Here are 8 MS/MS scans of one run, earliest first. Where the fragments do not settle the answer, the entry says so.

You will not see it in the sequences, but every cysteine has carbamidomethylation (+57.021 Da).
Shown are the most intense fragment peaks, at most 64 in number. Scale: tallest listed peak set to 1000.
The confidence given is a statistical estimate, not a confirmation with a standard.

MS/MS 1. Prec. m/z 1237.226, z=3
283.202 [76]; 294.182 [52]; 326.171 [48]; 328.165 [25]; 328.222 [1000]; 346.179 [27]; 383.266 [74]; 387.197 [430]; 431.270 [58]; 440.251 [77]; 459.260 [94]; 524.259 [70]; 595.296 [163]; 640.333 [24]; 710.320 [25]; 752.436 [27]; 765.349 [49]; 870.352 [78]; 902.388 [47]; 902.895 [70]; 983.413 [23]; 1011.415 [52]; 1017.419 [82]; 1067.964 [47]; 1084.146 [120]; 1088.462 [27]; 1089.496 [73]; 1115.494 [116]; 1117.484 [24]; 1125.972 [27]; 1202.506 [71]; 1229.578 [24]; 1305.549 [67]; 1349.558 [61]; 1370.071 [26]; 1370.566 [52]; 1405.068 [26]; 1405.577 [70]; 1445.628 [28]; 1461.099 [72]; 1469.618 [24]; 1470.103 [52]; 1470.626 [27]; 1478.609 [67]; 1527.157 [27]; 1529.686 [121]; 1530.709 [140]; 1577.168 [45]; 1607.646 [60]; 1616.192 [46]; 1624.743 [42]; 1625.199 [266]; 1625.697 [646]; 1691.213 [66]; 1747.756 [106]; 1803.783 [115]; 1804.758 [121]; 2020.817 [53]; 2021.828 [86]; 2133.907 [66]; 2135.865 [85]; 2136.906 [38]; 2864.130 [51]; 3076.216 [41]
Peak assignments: 387.197: y3 | 524.259: y4 | 595.296: y5 | 710.320: y6 | 870.352: y7 | 1017.419: y8 | 1088.462: y9 | 1202.506: y10 | 1349.558: y11 | 1478.609: y12 | 1607.646: y13 | 1803.783: y15 | 902.388: y15^2 | 2020.817: y17 | 2133.907: y18 | 1405.068: y24^2 | 1469.618: y25^2 | 1625.199: y28^2 | 328.222: b3 | 459.260: b4 | 1461.099: y25-17^2 | 1616.192: y28-18^2 | 752.436: b7-18 | 431.270: a4 | 326.171: int(PVE) | 902.895: y15^2 13C | 1405.577: y24^2 13C | 1625.697: y28^2 13C | 2021.828: y17 13C
Top candidate: TILMPTLQ(+0.98)AECSLDLGCPVEEFNAFCDAHPDR with an M+2 precursor
Estimated probability: 80%
Other contenders: TILMPTLQAECSLDLGCPVEEFNAFCDAHPDR with an M+3 precursor [10%]
Protein match: Quinolinate synthase (nadA, Q8X963) | Taxon: Escherichia coli

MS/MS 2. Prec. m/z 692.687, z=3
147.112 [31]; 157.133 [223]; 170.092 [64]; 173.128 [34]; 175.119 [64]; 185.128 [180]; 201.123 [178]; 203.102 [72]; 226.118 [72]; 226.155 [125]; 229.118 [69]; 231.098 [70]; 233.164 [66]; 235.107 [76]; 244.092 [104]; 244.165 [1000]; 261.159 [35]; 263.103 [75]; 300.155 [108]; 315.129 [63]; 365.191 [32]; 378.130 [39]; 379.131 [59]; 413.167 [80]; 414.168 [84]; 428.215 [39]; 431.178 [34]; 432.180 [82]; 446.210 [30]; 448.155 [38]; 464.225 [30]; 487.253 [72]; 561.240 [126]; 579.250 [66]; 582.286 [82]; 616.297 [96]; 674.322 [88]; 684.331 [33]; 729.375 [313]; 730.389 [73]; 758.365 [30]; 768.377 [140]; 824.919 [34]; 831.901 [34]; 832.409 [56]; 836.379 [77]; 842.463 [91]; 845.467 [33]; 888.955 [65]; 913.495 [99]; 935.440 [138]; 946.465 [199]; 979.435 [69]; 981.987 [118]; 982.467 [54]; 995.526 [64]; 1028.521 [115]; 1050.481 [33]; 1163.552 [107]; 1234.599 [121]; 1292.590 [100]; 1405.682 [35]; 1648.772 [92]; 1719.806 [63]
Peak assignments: 147.112: y1 | 244.165: y2 | 487.253: y4 | 616.297: y5 | 729.375: y6 | 365.191: y6^2 | 842.463: y7 | 913.495: y8 | 1028.521: y9 | 768.377: y14^2 | 824.919: y15^2 | 888.955: y16^2 | 946.465: y17^2 | 981.987: y18^2 | 185.128: b2 | 300.155: b3 | 428.215: b4 | 836.379: b8 | 935.440: b9 | 1163.552: b11 | 1234.599: b12 | 226.155: y2-18 | 157.133: a2 | 173.128: int(IS-28) | 201.123: int(IS) | 229.118: int(LD) | 244.092: int(DQ) | 315.129: int(ADQ)
Top candidate: IADQISDAVLDAILEQDPK plus a sodium ion in place of a proton (+21.982 Da), site not determined
Estimated probability: 90%
Protein match: S-adenosylmethionine synthase (metK, P0A819) | Taxon: Escherichia coli

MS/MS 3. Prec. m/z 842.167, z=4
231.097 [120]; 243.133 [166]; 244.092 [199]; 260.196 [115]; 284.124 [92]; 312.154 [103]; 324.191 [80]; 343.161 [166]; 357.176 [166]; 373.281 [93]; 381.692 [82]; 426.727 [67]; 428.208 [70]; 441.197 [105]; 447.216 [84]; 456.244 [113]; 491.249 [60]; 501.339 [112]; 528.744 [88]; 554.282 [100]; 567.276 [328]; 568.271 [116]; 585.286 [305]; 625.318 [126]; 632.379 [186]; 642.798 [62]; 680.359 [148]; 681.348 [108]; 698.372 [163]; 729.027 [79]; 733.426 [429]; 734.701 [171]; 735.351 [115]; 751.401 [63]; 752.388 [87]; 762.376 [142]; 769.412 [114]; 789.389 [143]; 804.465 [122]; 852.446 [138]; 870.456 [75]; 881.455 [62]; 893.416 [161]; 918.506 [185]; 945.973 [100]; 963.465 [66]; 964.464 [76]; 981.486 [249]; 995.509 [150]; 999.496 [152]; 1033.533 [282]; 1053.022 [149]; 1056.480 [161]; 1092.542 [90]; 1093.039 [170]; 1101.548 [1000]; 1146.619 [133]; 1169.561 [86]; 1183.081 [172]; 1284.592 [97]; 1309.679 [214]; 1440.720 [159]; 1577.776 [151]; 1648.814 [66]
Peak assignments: 260.196: y2 | 373.281: y3 | 501.339: y4 | 632.379: y5 | 733.426: y6 | 804.465: y7 | 918.506: y8 | 1033.533: y9 | 1146.619: y10 | 1309.679: y11 | 1440.720: y12 | 1577.776: y13 | 789.389: y13^2 | 1648.814: y14 | 881.455: y15^2 | 945.973: y16^2 | 995.509: y17^2 | 1053.022: y18^2 | 1101.548: y19^2 | 734.701: y19^3 | 1183.081: y20^2 | 243.133: b2 | 456.244: b4 | 585.286: b5 | 698.372: b6 | 769.412: b7 | 870.456: b8 | 999.496: b9 | 1092.542: y19-18^2 | 1093.039: y19-17^2 | 324.191: b3-18 | 567.276: b5-18 | 680.359: b6-18 | 681.348: b6-17 | 751.401: b7-18 | 752.388: b7-17 | 852.446: b8-18 | 981.486: b9-18 | 231.097: int(TE) | 244.092: int(NE) | 312.154: int(PDV) | 343.161: int(VNE) | 357.176: int(NEI) | 441.197: int(PDVE) | 554.282: int(PDVEL) | 625.318: int(PDVELA)
Top candidate: EIVNEIATEYPDVELAHMYIDNATMQLIK with an M+2 precursor
Estimated probability: 99%
Monoisotopic mass: 3362.6414 Da | Matched intensity: 82% | Bond coverage: 25 of 28 | Protein match: 3-isopropylmalate dehydrogenase (leuB, P30125) | Taxon: Escherichia coli | Residues the ladder does not order: E1-I2, V3-N4, I28-K29

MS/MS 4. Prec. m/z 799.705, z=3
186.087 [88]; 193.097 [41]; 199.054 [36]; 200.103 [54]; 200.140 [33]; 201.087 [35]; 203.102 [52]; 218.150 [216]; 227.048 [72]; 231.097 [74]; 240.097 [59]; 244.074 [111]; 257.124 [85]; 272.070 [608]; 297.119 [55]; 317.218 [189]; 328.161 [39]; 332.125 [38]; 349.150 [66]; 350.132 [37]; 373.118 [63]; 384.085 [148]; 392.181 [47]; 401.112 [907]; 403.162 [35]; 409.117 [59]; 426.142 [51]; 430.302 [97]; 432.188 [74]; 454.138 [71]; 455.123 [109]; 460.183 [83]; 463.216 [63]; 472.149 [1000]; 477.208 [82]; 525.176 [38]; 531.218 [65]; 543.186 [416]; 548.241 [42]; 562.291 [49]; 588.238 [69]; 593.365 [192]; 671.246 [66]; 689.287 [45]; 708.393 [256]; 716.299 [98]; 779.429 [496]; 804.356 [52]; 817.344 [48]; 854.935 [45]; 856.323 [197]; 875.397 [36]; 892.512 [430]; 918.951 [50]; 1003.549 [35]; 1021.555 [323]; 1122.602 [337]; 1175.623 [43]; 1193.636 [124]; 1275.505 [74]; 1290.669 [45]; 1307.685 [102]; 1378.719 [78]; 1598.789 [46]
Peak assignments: 218.150: y2 | 317.218: y3 | 430.302: y4 | 593.365: y5 | 708.393: y6 | 779.429: y7 | 892.512: y8 | 1021.555: y9 | 1122.602: y10 | 1193.636: y11 | 1307.685: y12 | 1378.719: y13 | 272.070: b2 | 401.112: b3 | 472.149: b4 | 543.186: b5 | 671.246: b6 | 856.323: b8 | 1275.505: b12 | 200.140: y2-18 | 1003.549: y9-18 | 1175.623: y11-18 | 854.935: y16-18^2 | 918.951: y17-18^2 | 384.085: b3-17 | 454.138: b4-18 | 455.123: b4-17 | 525.176: b5-18 | 244.074: a2 | 373.118: a3 | 186.087: int(QG) | 200.103: int(AQ) | 201.087: int(EA) | 203.102: int(TE-28) | 231.097: int(TE) | 257.124: int(QQ) | 328.161: int(AQQ) | 349.150: int(QGY) | 350.132: int(ADY) | 392.181: int(DYL) | 463.216: int(LADY) | 477.208: int(QQGY)
Top candidate: CQ(-17.03)EAAQQGYANATELADYLVAK
Estimated probability: 75%
Other contenders: none of these [25%]

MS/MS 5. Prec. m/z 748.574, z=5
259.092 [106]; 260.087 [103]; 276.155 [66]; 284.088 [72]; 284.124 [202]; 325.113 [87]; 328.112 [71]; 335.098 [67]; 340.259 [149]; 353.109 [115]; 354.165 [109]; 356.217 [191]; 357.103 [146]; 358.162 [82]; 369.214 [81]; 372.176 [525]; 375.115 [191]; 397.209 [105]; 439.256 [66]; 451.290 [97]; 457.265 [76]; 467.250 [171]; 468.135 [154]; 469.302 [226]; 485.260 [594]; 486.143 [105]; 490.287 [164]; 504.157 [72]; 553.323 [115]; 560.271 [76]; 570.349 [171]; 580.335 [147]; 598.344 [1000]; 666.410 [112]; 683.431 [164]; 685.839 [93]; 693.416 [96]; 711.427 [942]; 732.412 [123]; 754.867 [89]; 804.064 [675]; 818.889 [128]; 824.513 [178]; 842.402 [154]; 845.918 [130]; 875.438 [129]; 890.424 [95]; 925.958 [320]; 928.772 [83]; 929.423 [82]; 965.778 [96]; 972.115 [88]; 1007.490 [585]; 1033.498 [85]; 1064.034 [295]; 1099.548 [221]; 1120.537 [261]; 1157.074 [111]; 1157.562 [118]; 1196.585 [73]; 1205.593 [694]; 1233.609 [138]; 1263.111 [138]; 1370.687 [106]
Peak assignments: 276.155: y2 | 490.287: y4 | 732.412: y6 | 1033.498: y9 | 1120.537: y10 | 1233.609: y11 | 1370.687: y12 | 685.839: y12^2 | 818.889: y14^2 | 875.438: y15^2 | 925.958: y16^2 | 1007.490: y17^2 | 1064.034: y18^2 | 1099.548: y19^2 | 1157.074: y20^2 | 1205.593: y21^2 | 804.064: y21^3 | 1263.111: y22^2 | 842.402: y22^3 | 890.424: y24^3 | 928.772: y25^3 | 340.259: b3 | 469.302: b4 | 598.344: b5 | 711.427: b6 | 824.513: b7 | 1196.585: y21-18^2 | 451.290: b4-18 | 580.335: b5-18 | 693.416: b6-18 | 570.349: a5 | 683.431: a6 | 259.092: int(EE) | 260.087: int(DGS) | 284.124: int(PDA) | 328.112: int(DPD) | 354.165: int(IEE-18) | 356.217: int(IIE) | 358.162: int(LED) | 372.176: int(IEE) | 375.115: int(DGSD) | 397.209: int(PDAL) | 457.265: int(LETL) | 485.260: int(IIEE) | 560.271: int(PDALY)
Top candidate: LIIEELLEDGSDPDALYTIEHHLSADDLETLEK with an M+2 precursor
Estimated probability: 99%
Monoisotopic mass: 3735.8255 Da | Matched intensity: 84% | Bond coverage: 23 of 32 | Protein match: Regulator of ribonuclease activity B (rraB, P0AF91) | Taxon: Escherichia coli | Residues the ladder does not order: G10-S11, E20-H21, A25-D27, L28-E29, T30-L31, E32-K33

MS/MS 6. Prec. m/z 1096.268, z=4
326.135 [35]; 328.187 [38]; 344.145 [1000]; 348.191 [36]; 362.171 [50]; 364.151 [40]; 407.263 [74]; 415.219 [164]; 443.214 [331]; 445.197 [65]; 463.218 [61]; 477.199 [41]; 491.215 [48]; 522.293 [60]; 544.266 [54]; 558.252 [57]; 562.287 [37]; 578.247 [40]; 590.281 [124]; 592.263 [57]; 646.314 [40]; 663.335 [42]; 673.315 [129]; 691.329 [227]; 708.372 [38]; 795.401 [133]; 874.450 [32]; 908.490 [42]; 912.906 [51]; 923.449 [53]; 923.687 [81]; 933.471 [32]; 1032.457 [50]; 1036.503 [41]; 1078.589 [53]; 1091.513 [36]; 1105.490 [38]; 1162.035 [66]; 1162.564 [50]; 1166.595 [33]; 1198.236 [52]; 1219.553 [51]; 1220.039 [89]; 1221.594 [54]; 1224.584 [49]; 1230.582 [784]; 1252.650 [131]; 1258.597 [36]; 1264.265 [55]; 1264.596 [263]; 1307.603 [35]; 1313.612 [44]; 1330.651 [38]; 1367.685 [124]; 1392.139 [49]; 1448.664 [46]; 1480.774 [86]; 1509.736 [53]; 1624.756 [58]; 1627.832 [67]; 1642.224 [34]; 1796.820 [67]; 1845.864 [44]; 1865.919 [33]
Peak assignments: 407.263: y3 | 522.293: y4 | 708.372: y5 | 795.401: y6 | 908.490: y7 | 1078.589: y9 | 1252.650: y11 | 1367.685: y12 | 1480.774: y13 | 1627.832: y14 | 1865.919: y16 | 933.471: y16^2 | 1330.651: y23^2 | 1796.820: y31^2 | 1198.236: y31^3 | 1230.582: y32^3 | 1264.265: y33^3 | 344.145: b3 | 443.214: b4 | 590.281: b5 | 691.329: b6 | 874.450: y15-17^2 | 1221.594: y21-18^2 | 326.135: b3-18 | 673.315: b6-18 | 415.219: a4 | 562.287: a5 | 663.335: a6 | 1091.513: parent-17^4 | 328.187: int(LDV) | 348.191: int(VFT) | 362.171: int(DVF) | 364.151: int(TFD) | 463.218: int(DVFT) | 558.252: int(PPTFD) | 1264.596: y33^3 13C
Top candidate: DLDVFTPPTFDDEEVAEHTNLETHFIDSSGLISWDLFK with an M+2 precursor
Estimated probability: 65%
Other contenders: DLDVFTPPTFDDEEVAEHTN(+0.98)LETHFIDSSGLISWDLFK with an M+1 precursor [25%]
Protein match: Ribosomal protein S12 methylthiotransferase accessory factor YcaO (ycaO, P75838) | Taxon: Escherichia coli

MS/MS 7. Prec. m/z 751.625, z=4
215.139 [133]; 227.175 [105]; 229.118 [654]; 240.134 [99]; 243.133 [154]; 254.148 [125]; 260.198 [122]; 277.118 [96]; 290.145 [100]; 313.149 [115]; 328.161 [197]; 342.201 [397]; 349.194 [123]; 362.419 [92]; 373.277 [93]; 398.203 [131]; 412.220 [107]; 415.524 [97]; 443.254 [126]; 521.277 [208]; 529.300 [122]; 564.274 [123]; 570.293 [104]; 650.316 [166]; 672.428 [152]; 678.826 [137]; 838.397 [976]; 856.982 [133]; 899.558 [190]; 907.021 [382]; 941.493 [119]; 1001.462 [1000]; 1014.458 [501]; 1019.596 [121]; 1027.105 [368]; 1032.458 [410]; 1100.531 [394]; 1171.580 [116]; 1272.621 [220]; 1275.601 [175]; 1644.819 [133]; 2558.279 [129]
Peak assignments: 349.194: y3 | 521.277: y5 | 650.316: y6 | 838.397: y8 | 1001.462: y9 | 1100.531: y10 | 1171.580: y11 | 1272.621: y12 | 229.118: b2 | 342.201: b3 | 443.254: b4 | 1032.458: b9 | 1014.458: b9-18 | 215.139: int(LT) | 227.175: int(LL)
Top candidate: DLLTQCEATIASAVSAVTAVYSTETAMAK with an M+1 precursor
Estimated probability: 90%
Monoisotopic mass: 3001.4624 Da | Matched intensity: 59% | Bond coverage: 12 of 28 | Protein match: Inorganic triphosphatase (ygiF, P30871) | Taxon: Escherichia coli | Residues the ladder does not order: D1-L2, Q5-T9, I10-V17, S22-T23, T25-A26, M27-K29

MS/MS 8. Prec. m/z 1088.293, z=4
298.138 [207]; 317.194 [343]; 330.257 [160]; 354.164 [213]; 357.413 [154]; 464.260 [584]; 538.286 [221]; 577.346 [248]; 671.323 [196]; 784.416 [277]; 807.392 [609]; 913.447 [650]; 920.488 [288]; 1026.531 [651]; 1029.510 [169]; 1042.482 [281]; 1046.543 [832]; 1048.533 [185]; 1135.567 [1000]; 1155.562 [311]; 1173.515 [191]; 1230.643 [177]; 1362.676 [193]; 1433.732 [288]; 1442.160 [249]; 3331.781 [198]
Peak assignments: 317.194: y3 | 464.260: y4 | 577.346: y5 | 807.392: y7 | 920.488: y8 | 1048.533: y9 | 1135.567: y10 | 1362.676: y12 | 1433.732: y13 | 1442.160: y27^2 | 671.323: b6 | 784.416: b7 | 913.447: b8 | 1026.531: b9 | 1155.562: b10 | 1230.643: y11-18 | 354.164: b3-18 | 538.286: b5-18 | 298.138: int(PAE)
Top candidate: ELELADIEIEPVLPAEFNAEGDVAAFMANLSQLDDLFAAR with an M+3 precursor
Estimated probability: 90%
Monoisotopic mass: 4346.1304 Da | Matched intensity: 78% | Bond coverage: 15 of 39 | Protein match: Bifunctional aspartokinase/homoserine dehydrogenase 1 (thrA, P00561) | Taxon: Escherichia coli | Residues the ladder does not order: E1-D6, P11-L13, P14-M27, N29-L30, A38-R40

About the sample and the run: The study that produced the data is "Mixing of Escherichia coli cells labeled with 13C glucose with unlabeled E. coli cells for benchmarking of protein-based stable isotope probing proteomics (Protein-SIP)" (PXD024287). The sample is from Escherichia coli. Benchmark for protein-based stable isotope probing (Protein-SIP) algorithms. Escherichia coli was grown to near-complete labeling on M9 glucose in which 1% or 10% of the glucose was single-carbon (13C2) or fully labeled (13C1-6) 13C glucose, in triplicate cultures. Labeled cells were then mixed with unlabeled cells at fixed ratios (50% to 99% unlabeled) to test quantification of partial labeling. SDT lysis at 95 °C, FASP tryptic digestion; 400 ng peptides on a C18 precolumn and 50 cm PepMap C18 EASY-Spray column, 140 min gradient, Q Exactive Plus, MS1 resolution 70,000. Protease for the digest: trypsin. Instrument: Q Exactive Plus (fragmentation by HCD).